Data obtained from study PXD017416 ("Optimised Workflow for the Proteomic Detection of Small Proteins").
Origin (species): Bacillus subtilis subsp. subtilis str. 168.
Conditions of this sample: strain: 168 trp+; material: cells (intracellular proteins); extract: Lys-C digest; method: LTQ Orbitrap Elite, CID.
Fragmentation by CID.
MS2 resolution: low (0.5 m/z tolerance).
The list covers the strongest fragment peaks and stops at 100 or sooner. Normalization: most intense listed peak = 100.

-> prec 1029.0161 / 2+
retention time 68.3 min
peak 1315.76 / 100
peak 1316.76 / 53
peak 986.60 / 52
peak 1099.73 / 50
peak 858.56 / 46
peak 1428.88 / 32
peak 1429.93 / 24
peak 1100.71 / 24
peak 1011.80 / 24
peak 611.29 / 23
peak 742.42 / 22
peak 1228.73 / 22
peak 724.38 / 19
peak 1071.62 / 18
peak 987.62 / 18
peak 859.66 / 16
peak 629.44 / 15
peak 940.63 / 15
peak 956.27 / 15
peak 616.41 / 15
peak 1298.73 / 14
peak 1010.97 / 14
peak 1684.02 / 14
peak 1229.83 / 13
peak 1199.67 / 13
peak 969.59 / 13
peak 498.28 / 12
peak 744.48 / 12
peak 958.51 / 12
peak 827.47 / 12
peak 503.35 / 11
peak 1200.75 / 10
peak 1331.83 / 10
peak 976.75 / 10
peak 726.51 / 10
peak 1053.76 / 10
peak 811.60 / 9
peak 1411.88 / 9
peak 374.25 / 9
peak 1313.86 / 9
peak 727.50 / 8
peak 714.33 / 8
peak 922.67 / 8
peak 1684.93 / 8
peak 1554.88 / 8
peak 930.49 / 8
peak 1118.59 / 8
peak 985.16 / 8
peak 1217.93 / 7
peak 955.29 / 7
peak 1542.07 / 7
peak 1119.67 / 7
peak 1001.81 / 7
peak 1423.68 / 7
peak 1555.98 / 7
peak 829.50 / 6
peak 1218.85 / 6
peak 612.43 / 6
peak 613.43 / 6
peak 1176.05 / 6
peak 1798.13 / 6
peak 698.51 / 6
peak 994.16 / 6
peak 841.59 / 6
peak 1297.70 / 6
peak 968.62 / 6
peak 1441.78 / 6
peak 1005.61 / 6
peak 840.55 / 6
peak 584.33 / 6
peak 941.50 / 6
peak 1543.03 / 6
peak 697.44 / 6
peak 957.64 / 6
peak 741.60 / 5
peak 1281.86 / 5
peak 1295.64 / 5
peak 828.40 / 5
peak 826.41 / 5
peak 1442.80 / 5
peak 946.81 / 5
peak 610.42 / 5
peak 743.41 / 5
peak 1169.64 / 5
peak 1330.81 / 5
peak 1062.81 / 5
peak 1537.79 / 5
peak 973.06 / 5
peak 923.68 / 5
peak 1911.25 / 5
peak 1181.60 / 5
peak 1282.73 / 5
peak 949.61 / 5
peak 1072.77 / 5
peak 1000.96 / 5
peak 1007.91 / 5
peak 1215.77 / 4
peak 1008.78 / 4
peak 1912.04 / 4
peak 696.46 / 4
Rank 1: EGAEQ(+0.98)IISEIQNQLQ(+0.98)NLK
Estimated probability: 75%
Close rivals: EGAEQ(+0.98)IISEIQNQLQN(+0.98)LK, 5%; something else, 20%
The doubt is over which residue is modified.
Assignments for the first candidate:
374.25: y3 +NLK
503.35: y4 +Q(+0.98)
616.41: y5 +L
744.48: y6 +Q
858.56: y7 +N
986.60: y8 +Q
1099.73: y9 +I
1228.73: y10 +E
1315.76: y11 +S
1428.88: y12 +I
1542.07: y13 +I
629.44: b6
742.42: b7 +I
829.50: b8 +S
958.51: b9 +E
1071.62: b10 +I
1199.67: b11 +Q
1441.78: b13 +NQ
1554.88: b14 +L
1684.02: b15 +Q(+0.98)
726.51: y6-H2O
840.55: y7-H2O
841.59: y7-NH3
968.62: y8-H2O
969.59: y8-NH3
1297.70: y11-H2O
1298.73: y11-NH3
1411.88: y12-NH3
498.28: b5-H2O
611.29: b6-H2O
724.38: b7-H2O
811.60: b8-H2O
1181.60: b11-H2O
1295.64: b12-H2O
1423.68: b13-H2O
1537.79: b14-NH3
930.49: a9
743.41: b7 isotope
859.66: y7 isotope
987.62: y8 isotope
1072.77: b10 isotope
1100.71: y9 isotope
1200.75: b11 isotope
1229.83: y10 isotope
1316.76: y11 isotope
1429.93: y12 isotope
1442.80: b13 isotope
1543.03: y13 isotope
1555.98: b14 isotope
1684.93: b15 isotope